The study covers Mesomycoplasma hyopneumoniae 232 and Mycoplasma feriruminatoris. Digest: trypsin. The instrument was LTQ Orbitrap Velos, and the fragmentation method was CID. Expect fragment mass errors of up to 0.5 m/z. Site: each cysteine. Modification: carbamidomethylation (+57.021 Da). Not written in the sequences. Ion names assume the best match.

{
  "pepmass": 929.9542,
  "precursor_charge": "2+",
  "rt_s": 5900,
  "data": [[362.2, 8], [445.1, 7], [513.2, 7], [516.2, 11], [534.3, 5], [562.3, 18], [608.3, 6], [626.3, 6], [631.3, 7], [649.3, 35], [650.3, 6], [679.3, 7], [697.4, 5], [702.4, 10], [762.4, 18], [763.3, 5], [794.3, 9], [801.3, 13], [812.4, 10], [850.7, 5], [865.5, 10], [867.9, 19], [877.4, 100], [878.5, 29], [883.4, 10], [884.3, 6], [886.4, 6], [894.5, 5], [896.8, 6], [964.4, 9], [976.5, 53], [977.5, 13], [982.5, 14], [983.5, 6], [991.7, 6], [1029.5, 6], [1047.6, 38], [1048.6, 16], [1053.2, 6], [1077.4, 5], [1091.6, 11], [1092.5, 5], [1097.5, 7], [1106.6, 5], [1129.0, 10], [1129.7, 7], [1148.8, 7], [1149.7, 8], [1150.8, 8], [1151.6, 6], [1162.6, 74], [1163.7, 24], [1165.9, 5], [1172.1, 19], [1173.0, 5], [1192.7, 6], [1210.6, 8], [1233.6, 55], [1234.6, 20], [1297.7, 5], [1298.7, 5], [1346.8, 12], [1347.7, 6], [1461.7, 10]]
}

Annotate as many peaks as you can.
- 362.2: y3 +SQK
- 562.3: y5 +SL
- 649.3: y6 +S
- 762.4: y7 +L
- 877.4: y8 +D
- 976.5: y9 +V
- 1047.6: y10 +A
- 1162.6: y11 +D
- 1233.6: y12 +A
- 1346.8: y13 +L
- 1461.7: y14 +D
- 513.2: b4
- 626.3: b5 +L
- 697.4: b6 +A
- 812.4: b7 +D
- 883.4: b8 +A
- 982.5: b9 +V
- 1097.5: b10 +D
- 1210.6: b11 +L
- 1297.7: b12 +S
- 631.3: y6-H2O
- 1029.5: y10-H2O
- 608.3: b5-H2O
- 679.3: b6-H2O
- 794.3: b7-H2O
- 865.5: b8-H2O
- 964.4: b9-H2O
- 650.3: y6 13C
- 763.3: y7 13C
- 878.5: y8 13C
- 884.3: b8 13C
- 977.5: y9 13C
- 983.5: b9 13C
- 1048.6: y10 13C
- 1163.7: y11 13C
- 1234.6: y12 13C
- 1298.7: b12 13C
- 1347.7: y13 13C

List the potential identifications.
YSFDLADAVDLSSLSQK
Est. probability: 99%
Lower-ranked matches: none close